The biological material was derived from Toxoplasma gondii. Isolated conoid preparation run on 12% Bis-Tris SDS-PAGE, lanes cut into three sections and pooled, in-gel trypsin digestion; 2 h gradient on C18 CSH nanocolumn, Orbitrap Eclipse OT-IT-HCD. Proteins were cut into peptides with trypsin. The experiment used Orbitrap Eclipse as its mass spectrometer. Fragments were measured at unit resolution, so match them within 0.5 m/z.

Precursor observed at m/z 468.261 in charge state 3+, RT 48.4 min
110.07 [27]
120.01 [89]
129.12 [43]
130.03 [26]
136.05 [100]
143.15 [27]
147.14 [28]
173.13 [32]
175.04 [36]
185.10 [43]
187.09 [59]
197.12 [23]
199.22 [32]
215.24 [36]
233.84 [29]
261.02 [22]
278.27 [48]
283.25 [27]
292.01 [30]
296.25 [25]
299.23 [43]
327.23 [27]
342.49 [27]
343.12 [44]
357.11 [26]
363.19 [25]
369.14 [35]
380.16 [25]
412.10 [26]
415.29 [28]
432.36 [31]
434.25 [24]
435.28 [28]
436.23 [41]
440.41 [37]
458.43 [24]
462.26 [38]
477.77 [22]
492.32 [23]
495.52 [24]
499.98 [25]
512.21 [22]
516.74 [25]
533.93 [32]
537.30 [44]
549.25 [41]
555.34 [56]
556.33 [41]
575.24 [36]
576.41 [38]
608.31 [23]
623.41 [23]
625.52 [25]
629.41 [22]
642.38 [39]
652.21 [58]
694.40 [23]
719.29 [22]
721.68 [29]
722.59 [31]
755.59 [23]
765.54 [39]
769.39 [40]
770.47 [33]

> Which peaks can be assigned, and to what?
187.09 b2, 652.21 y13^2+, 555.34 y5, 343.12 y3, 549.25 b6, 642.38 y6, 462.26 parent-18^3+, 175.04 y1, 363.19 b4-18, 512.21 y10^2+

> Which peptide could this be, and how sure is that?
VSPPPAVLSPDAPR [99%]